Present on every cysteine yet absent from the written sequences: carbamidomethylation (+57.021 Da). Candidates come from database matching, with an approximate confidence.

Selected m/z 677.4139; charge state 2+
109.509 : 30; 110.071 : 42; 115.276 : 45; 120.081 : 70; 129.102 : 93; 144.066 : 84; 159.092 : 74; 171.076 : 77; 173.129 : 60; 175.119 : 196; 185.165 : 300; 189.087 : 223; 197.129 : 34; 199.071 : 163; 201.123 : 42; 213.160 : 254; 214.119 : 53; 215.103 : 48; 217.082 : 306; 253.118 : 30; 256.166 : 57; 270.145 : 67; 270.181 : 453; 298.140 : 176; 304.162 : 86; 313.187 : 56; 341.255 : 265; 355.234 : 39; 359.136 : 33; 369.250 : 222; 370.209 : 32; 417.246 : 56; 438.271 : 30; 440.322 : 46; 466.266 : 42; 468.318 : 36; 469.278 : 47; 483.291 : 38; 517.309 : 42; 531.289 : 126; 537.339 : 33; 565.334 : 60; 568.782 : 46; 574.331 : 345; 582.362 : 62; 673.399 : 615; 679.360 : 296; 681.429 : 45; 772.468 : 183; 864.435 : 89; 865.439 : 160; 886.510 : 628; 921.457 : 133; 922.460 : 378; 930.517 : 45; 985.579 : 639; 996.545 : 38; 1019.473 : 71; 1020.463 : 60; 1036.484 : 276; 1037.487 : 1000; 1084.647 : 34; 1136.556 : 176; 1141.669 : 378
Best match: VLGVVNVVGSAIAR (confidence 99%)
Theoretical neutral mass: 1352.8140 Da
Precursor error: -0.5 ppm
Intensity explained: 50%
Backbone bonds with an ion: 9 of 13
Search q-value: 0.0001
Taxon: Streptomyces albidoflavus
Neutral mass: 1352.813 Da
Peak assignments:
- 175.119: y1
- 185.165: a2
- 213.160: b2
- 214.119: int. VN
- 256.166: int. GVV
- 270.181: b3
- 313.187: int. VVN
- 341.255: a4
- 369.250: b4
- 370.209: int. GVVN
- 440.322: a5
- 468.318: b5
- 517.309: y5
- 565.334: b6-NH3
- 574.331: y6
- 582.362: b6
- 673.399: y7
- 681.429: b7
- 772.468: y8
- 886.510: y9
- 985.579: y10
- 1084.647: y11
- 1141.669: y12

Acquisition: Peptides were generated by digestion with trypsin. How were the spectra acquired? On Orbitrap Exploris 480, using HCD.